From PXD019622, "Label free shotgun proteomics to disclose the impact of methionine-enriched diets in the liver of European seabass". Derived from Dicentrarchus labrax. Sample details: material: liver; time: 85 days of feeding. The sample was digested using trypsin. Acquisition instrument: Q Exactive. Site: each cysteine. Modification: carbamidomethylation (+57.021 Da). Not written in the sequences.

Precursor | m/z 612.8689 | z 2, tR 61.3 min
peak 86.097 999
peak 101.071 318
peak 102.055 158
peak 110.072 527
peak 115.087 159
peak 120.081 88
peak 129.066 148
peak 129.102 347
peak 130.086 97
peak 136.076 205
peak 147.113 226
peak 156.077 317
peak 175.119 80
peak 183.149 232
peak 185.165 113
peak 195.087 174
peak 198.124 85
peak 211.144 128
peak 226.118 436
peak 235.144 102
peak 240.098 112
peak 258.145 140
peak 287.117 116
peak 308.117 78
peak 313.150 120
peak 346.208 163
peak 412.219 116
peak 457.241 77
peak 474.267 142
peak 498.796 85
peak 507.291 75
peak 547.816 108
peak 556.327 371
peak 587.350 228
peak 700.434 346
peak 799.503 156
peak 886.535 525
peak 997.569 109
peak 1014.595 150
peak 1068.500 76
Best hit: LPQSVLLQAQK [very strong]
Modified residues: none
Molecular formula: C55H97N15O16
Monoisotopic mass: 1223.7238 Da
Precursor mass error: -0.4 ppm
Share of listed intensity explained: 70%
Stretches of unproven order: A9-Q10
Peak annotations:
147.113: y1
346.208: y3
474.267: y4
587.350: y5
700.434: y6
799.503: y7
886.535: y8
1014.595: y9
556.327: y10++
211.144: b2
129.102: y1-H2O
130.086: y1-NH3
258.145: y2-NH3
457.241: y4-NH3
997.569: y9-NH3
498.796: y9-H2O++
547.816: y10-NH3++
507.291: b5-H2O
183.149: a2
198.124: PQ-CO internal
226.118: PQ internal
313.150: PQS internal
412.219: PQSV internal
86.097: imm(L/I)
101.071: imm(Q)